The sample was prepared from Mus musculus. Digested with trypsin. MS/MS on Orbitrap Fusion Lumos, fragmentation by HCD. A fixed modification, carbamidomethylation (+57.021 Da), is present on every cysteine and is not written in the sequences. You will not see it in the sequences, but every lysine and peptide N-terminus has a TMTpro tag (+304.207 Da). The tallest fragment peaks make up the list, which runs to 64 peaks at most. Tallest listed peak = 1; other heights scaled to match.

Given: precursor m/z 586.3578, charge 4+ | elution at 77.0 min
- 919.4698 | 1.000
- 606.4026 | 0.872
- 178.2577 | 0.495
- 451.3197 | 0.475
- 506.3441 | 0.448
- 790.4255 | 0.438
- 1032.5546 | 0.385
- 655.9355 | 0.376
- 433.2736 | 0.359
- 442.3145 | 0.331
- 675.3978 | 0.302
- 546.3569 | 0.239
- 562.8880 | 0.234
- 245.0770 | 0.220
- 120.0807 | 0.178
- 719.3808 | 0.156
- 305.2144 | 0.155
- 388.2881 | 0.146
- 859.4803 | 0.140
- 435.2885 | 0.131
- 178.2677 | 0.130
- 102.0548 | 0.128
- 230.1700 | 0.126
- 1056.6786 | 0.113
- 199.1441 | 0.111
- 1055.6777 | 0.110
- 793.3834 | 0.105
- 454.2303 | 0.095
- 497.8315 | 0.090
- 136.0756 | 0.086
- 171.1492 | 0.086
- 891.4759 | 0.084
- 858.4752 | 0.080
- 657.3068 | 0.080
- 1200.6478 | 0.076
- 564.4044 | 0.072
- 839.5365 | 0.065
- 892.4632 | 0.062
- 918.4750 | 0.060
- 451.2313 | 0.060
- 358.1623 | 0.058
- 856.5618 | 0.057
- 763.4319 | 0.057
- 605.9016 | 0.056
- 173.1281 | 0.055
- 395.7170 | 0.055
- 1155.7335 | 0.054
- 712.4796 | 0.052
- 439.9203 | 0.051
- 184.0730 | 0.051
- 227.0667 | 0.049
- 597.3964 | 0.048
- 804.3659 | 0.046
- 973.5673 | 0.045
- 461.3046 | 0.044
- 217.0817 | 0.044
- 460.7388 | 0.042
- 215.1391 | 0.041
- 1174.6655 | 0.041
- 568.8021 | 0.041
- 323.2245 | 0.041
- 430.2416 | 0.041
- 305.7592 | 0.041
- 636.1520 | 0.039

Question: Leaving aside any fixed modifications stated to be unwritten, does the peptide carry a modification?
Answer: Nope.

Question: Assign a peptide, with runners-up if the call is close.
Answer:
#1 QLEDELVSLQKK (0.99)

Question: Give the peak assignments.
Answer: 451.3197 -> y1, 442.3145 -> y2++, 506.3441 -> y3++, 562.8880 -> y4++, 606.4026 -> y5++, 655.9355 -> y6++, 712.4796 -> y7++, 433.2736 -> b1, 546.3569 -> b2, 675.3978 -> b3, 790.4255 -> b4, 919.4698 -> b5, 1032.5546 -> b6, 497.8315 -> y3-NH3++, 597.3964 -> y5-H2O++, 1200.6478 -> b8-H2O, 891.4759 -> a5, 217.0817 -> internal ED-CO, 227.0667 -> internal ED-H2O, 245.0770 -> internal ED, 358.1623 -> internal LED, 102.0548 -> Imm-E, 305.2144 -> cleaved tag

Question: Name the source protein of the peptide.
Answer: Tropomyosin alpha-1 chain (Tpm1, P58771), residues 38 to 49.

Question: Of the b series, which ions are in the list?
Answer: b1, b2, b3, b4, b5 and b6.

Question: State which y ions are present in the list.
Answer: y1, y2, y3, y4, y5, y6 and y7.

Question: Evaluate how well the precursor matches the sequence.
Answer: Compared with the calculated m/z (586.3582), the error amounts to -0.7 ppm.